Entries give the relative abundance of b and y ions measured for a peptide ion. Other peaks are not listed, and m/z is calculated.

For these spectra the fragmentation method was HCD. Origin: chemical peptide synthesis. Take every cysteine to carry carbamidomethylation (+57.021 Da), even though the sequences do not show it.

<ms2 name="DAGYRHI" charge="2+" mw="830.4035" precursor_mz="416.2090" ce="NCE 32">
<mz_array>132.102 187.071 244.093 269.161 294.666 323.177 350.662 358.696 425.262 563.257 588.325 645.347 700.316 716.384</mz_array>
<intensity_array>10 22 4 9 3 24 4 27 11 12 14 100 10 6</intensity_array>
<label>"y1+" "b2+" "b3+" "y2+" "y4++" "y5++" "b6++" "y6++" "y3+" "b5+" "y4+" "y5+" "b6+" "y6+"</label>
</ms2>

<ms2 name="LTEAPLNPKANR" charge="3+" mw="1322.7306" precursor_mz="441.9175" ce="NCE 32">
<mz_array>175.119 215.139 244.651 289.162 293.177 344.182 350.198 360.199 406.741 455.267 482.777 488.294 490.785 555.307 585.347 605.831 699.390 812.474 909.526 980.564</mz_array>
<intensity_array>9 10 1 3 9 1 18 11 7 100 2 6 40 9 92 9 45 19 34 6</intensity_array>
<label>"y1+" "b2+" "y4++" "y2+" "y5++" "b3+" "y6++" "y3+" "y7++" "y8++" "b9++" "y4+" "y9++" "y10++" "y5+" "y11++" "y6+" "y7+" "y8+" "y9+"</label>
</ms2>

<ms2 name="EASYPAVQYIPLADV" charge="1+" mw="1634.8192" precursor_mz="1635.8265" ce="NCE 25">
<mz_array>514.287 627.371 718.341 846.399 918.493 1009.463 1122.547 1185.651</mz_array>
<intensity_array>61 20 19 11 11 54 100 35</intensity_array>
<label>"y5+" "y6+" "b7+" "b8+" "y8+" "b9+" "b10+" "y11+"</label>
</ms2>

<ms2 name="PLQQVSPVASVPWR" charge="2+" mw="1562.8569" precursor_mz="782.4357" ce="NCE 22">
<mz_array>175.119 211.144 339.203 361.198 456.259 458.251 467.261 549.309 557.319 566.330 644.352 653.362 677.367 715.389 733.909 849.483 911.510 920.520 998.542 1007.552 1097.610 1106.620 1225.669 1353.727</mz_array>
<intensity_array>7 2 24 1 1 62 26 6 8 71 12 35 27 11 4 5 57 6 100 4 27 22 20 4</intensity_array>
<label>"y1+" "b2+" "b3+" "y2+" "y8++" "y3+" "b4+" "y10++" "y4+" "b5+" "y5+" "b6+" "y12++" "y6+" "y13++" "b8+" "y8+" "b9+" "y9+" "b10+" "y10+" "b11+" "y11+" "y12+"</label>
</ms2>

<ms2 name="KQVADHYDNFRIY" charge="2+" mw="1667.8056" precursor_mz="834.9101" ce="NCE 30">
<mz_array>182.081 257.161 295.165 356.229 427.266 451.266 536.246 542.293 564.267 598.335 621.781 657.299 687.831 706.833 712.378 744.373 770.863 827.405 842.416 957.442 990.468 1127.527 1218.554 1242.554 1313.591 1412.659</mz_array>
<intensity_array>5 18 4 32 17 12 12 45 24 11 9 12 49 52 69 22 32 42 11 29 56 100 4 33 42 25</intensity_array>
<label>"y1+" "b2+" "y2+" "b3+" "b4+" "y3+" "b9++" "b5+" "y8++" "y4+" "y9++" "y10++" "b11++" "y11++" "y5+" "b12++" "y12++" "y6+" "b7+" "b8+" "y7+" "y8+" "b10+" "y9+" "y10+" "y11+"</label>
</ms2>

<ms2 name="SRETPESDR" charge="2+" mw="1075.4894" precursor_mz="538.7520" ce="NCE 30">
<mz_array>175.119 244.140 373.183 377.178 474.231 603.273 700.326 704.321 787.358 833.364 902.385</mz_array>
<intensity_array>100 5 4 24 14 40 31 17 4 34 74</intensity_array>
<label>"y1+" "b2+" "b3+" "y3+" "b4+" "y5+" "b6+" "y6+" "b7+" "y7+" "b8+"</label>
</ms2>

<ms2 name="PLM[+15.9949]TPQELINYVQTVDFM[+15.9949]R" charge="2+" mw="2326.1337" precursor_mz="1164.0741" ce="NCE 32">
<mz_array>175.119 211.144 358.180 459.227 469.223 584.250 784.366 813.381 912.424 926.465 934.964 1011.493 1174.556 1288.599 1401.683 1868.921</mz_array>
<intensity_array>27 52 100 43 46 24 24 16 31 12 15 23 20 42 39 26</intensity_array>
<label>"y1+" "b2+" "b3+" "b4+" "y3+" "y4+" "y6+" "b7+" "y7+" "b8+" "y15++" "y8+" "y9+" "y10+" "y11+" "y15+"</label>
</ms2>

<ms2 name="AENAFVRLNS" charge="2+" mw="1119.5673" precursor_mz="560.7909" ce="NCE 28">
<mz_array>106.050 201.087 220.093 315.130 368.211 386.167 394.706 403.730 451.248 460.751 489.278 508.270 525.272 533.235 588.346 632.304 735.415 788.405 806.452 901.489 920.495 1015.532 1049.537</mz_array>
<intensity_array>4 80 11 57 3 38 3 2 2 9 46 5 2 9 73 3 100 9 37 8 65 2 1</intensity_array>
<label>"y1+" "b2+" "y2+" "b3+" "y6++" "b4+" "b7++" "y7++" "b8++" "y8++" "y4+" "b9++" "y9++" "b5+" "y5+" "b6+" "y6+" "b7+" "y7+" "b8+" "y8+" "b9+" "y9+"</label>
</ms2>